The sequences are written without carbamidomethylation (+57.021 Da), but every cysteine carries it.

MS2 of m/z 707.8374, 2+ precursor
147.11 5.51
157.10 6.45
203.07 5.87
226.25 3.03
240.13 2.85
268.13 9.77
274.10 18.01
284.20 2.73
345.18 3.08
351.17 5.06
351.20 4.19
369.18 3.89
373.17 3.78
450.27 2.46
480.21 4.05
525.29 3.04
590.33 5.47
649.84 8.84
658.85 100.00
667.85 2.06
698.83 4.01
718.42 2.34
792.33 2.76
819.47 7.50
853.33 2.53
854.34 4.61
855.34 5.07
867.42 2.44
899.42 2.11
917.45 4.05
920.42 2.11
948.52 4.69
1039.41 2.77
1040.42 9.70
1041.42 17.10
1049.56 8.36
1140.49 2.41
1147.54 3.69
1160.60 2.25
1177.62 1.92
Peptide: AVIIKS(ph)FDDGNR
Certainty: 75%
Also possible: -
Peak annotations: 284.20 [b_3], 792.33 [y_7-H3PO4], 920.42 [y_8-H3PO4], 658.85 [p-H3PO4++], 698.83 [p-H2O++]

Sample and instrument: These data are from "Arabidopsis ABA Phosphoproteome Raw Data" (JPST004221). Sampled organism(s): Arabidopsis thaliana. Sample details: strain: Col-0; genotype: wild type; material: shoot; treatment: abscisic acid (ABA); dose: 50 µM; time: 90 min; extract: phosphopeptide enrichment (HAMMOC). enzyme=trypsin. Spectra were acquired by HCD fragmentation; the instrument was Q Exactive.